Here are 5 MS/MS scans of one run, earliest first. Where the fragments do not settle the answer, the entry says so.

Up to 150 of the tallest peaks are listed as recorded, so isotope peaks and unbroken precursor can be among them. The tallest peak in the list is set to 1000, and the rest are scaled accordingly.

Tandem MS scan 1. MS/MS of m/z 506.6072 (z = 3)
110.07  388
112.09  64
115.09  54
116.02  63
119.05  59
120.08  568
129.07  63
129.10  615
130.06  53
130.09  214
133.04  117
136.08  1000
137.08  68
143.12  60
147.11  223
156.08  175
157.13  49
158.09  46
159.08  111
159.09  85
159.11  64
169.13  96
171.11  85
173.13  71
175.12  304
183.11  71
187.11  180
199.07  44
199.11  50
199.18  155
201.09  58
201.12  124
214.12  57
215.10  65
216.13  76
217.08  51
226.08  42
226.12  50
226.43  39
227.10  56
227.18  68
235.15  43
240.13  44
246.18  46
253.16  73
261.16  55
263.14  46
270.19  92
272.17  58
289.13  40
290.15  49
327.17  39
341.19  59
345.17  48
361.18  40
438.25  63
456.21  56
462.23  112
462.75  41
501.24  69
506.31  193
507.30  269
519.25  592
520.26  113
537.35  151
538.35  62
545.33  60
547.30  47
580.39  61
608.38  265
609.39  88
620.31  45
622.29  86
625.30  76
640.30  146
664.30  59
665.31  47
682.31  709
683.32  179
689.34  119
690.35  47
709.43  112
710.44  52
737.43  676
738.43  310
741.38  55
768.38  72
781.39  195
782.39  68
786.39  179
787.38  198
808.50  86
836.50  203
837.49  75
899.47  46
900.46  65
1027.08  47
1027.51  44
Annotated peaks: 112.09 R-NH3 immonium, 136.08 Y immonium, 137.08 Y immonium 13C, 143.12 internal-VA-CO, 158.09 y1-NH3, 159.08 internal-GT, 171.11 internal-VA, 175.12 y1, 201.09 internal-AE, 235.15 internal-VY-CO, 253.16 b2-NH3, 263.14 internal-VY, 270.19 b2, 361.18 y2, 462.23 y3, 501.24 y4-H2O, 519.25 y4, 520.26 y4 13C, 537.35 b5, 538.35 b5 13C, 608.38 b6, 609.39 b6 13C, 664.30 y5-H2O, 665.31 y5-H2O 13C, 682.31 y5, 683.32 y5 13C, 709.43 a7, 710.44 a7 13C, 737.43 b7, 738.43 b7 13C, 808.50 a8, 836.50 b8
Proposed sequence: LRPVAAEVYGTE(+57.02)R
How sure: likely, 75%

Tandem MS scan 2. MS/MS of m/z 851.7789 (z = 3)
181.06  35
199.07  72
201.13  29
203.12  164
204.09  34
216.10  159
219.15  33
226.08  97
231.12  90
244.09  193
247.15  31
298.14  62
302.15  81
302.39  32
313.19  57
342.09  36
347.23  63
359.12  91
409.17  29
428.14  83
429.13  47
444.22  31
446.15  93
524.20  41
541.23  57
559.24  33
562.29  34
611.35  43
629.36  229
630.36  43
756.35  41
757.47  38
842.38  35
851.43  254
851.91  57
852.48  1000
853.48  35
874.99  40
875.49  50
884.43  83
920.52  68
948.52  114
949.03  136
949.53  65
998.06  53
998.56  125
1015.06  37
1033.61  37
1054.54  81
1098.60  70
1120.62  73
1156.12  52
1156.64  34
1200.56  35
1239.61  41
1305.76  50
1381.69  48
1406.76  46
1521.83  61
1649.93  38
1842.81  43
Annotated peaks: 201.13 internal-SL, 216.10 a2, 219.15 internal-VF-CO, 226.08 b2-H2O, 244.09 b2, 247.15 internal-VF, 342.09 b3-NH3, 347.23 y3, 359.12 b3, 428.14 b4-H2O, 429.13 b4-NH3, 446.15 b4, 541.23 b5-H2O, 559.24 b5, 611.35 y6-H2O, 629.36 y6, 630.36 y6 13C, 757.47 y7, 874.99 y15++, 875.49 y15++ 13C, 920.52 y8, 948.52 y16++, 949.03 y16++ 13C, 949.53 y16++ 13C2, 998.06 y17++, 1033.61 y9, 1120.62 y10, 1305.76 y11, 1521.83 y13
Proposed sequence: NEDSLVFVQTDK(+57.02)SIYKPGQTVK
How sure: likely, 70%
Also possible: NEDSLVFVQTD(+57.02)KSIYKPGQTVK (unlikely, 5%)
These differ only in where the modification sits.

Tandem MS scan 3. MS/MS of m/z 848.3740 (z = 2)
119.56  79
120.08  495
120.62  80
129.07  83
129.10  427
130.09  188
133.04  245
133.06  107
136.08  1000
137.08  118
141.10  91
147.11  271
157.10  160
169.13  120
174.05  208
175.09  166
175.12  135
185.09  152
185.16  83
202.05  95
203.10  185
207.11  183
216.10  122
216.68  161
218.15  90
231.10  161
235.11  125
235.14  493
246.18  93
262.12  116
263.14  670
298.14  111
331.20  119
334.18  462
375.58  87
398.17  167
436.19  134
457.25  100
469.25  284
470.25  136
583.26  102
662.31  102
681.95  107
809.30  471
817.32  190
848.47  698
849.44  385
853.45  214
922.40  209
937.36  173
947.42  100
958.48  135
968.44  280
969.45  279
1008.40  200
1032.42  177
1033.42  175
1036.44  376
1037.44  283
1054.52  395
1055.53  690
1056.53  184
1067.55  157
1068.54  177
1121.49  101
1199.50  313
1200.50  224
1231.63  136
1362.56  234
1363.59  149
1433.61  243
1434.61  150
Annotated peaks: 133.04 C(cam) immonium, 136.08 Y immonium, 137.08 Y immonium 13C, 175.12 y1, 235.14 a2, 263.14 b2, 334.18 b3, 398.17 internal-YAY, 436.19 y3, 809.30 y6, 922.40 y7, 1036.44 y8, 1037.44 y8 13C, 1199.50 y9, 1200.50 y9 13C, 1362.56 y10, 1433.61 y11, 1434.61 y11 13C
Proposed sequence: VYAYYNLEES(+27.99)C(+57.02)TR
How sure: likely, 75%
Also possible: VYAYYNLEESC(+57.02)T(+27.99)R (unlikely, 10%)
These differ only in where the modification sits.

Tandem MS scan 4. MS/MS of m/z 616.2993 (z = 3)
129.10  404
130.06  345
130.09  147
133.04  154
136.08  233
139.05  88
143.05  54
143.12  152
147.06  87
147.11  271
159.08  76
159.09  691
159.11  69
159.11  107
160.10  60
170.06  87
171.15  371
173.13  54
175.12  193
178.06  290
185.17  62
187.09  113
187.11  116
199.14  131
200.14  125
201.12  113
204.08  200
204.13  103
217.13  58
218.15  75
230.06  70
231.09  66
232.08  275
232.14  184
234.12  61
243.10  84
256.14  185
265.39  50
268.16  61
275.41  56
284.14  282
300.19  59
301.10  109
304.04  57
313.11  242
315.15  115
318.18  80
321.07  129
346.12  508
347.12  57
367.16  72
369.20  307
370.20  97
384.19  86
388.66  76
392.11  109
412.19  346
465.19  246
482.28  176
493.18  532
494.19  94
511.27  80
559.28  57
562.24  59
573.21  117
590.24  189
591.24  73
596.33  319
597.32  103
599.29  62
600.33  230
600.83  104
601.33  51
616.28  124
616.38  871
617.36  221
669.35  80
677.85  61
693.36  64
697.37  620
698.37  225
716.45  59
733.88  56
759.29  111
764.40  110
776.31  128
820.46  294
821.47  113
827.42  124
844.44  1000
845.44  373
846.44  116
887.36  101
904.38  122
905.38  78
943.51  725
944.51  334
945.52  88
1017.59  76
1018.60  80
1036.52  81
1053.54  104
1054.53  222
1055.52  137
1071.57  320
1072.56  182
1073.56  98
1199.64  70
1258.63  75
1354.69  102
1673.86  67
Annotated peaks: 147.06 a1, 159.09 W immonium, 160.10 W immonium 13C, 175.12 y1, 204.08 a2, 232.08 b2, 232.14 y2, 256.14 internal-PW-CO, 284.14 internal-PW, 315.15 internal-WQ, 346.12 b3, 347.12 b3 13C, 369.20 y3, 370.20 y3 13C, 412.19 internal-PWQ, 465.19 a4, 482.28 y4, 493.18 b4, 494.19 b4 13C, 511.27 internal-PWQV, 562.24 a5, 573.21 b5-NH3, 590.24 b5, 591.24 b5 13C, 596.33 y5, 669.35 y11-NH3++, 677.85 y11++, 697.37 y6, 698.37 y6 13C, 759.29 b6-NH3, 776.31 b6, 844.44 y7, 845.44 y7 13C, 846.44 y7 13C2, 887.36 b7-NH3, 904.38 b7, 905.38 b7 13C, 943.51 y8, 944.51 y8 13C, 1054.53 y9-NH3, 1071.57 y9, 1072.56 y9 13C, 1073.56 y9 13C2, 1354.69 y11
Proposed sequence: (+43.01)-MGNFPWQVFTNIHGR
How sure: probable, 85%

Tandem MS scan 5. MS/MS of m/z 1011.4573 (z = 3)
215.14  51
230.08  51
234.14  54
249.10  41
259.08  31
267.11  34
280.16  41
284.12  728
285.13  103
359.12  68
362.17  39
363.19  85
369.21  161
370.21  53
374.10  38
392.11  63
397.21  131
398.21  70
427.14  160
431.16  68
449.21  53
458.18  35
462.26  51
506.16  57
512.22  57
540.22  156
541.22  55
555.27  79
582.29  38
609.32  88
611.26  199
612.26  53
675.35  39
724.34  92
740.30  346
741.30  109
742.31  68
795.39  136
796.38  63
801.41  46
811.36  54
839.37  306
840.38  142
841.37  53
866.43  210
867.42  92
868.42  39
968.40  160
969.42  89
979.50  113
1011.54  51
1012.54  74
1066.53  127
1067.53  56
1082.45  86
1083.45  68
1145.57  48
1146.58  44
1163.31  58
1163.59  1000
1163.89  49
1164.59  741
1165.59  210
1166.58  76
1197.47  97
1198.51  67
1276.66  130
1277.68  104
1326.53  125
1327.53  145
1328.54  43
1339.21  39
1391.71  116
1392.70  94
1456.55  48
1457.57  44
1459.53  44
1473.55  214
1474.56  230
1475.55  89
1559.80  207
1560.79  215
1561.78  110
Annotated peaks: 230.08 internal-ND, 234.14 y2, 249.10 b2-H2O, 267.11 b2, 284.12 internal-PAD, 285.13 internal-PAD 13C, 359.12 internal-END, 363.19 y3, 369.21 internal-PSLA, 370.21 internal-PSLA 13C, 374.10 internal-DEM(+15.99)-H2O, 392.11 internal-DEM(+15.99), 397.21 internal-PADL, 398.21 internal-PADL 13C, 427.14 b3, 431.16 internal-M(+15.99)PAD, 458.18 internal-VEND, 462.26 y4, 506.16 internal-NDEM(+15.99), 512.22 a4, 540.22 b4, 541.22 b4 13C, 555.27 internal-PSLAAD, 582.29 y11++, 609.32 y5, 611.26 b5, 612.26 b5 13C, 724.34 y6, 740.30 b6, 741.30 b6 13C, 742.31 b6 13C2, 795.39 y7, 796.38 y7 13C, 839.37 b7, 840.38 b7 13C, 841.37 b7 13C2, 866.43 y8, 968.40 b8, 969.42 b8 13C, 979.50 y9, 1066.53 y10, 1067.53 y10 13C, 1082.45 b9, 1083.45 b9 13C, 1145.57 y11-H2O, 1163.59 y11, 1164.59 y11 13C, 1165.59 y11 13C2, 1197.47 b10, 1276.66 y12, 1326.53 b11, 1327.53 b11 13C, 1328.54 b11 13C2, 1391.71 y13, 1392.70 y13 13C, 1456.55 b12-NH3, 1457.57 b12-NH3 13C, 1473.55 b12, 1474.56 b12 13C, 1559.80 y15, 1560.79 y15 13C, 1561.78 y15 13C2
Proposed sequence: (+42.01)-SHC(+57.02)IAEVENDEM(+15.99)PADLPSLAADFVESK
How sure: probable, 90%

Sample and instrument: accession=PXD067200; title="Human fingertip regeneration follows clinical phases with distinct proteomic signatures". Sample from Homo sapiens. Conditions of this sample: material: wound fluid; clinical group: fingertip amputation wound; treatment: silicone finger cap. Digest: trypsin. The instrument in this experiment was Q Exactive HF.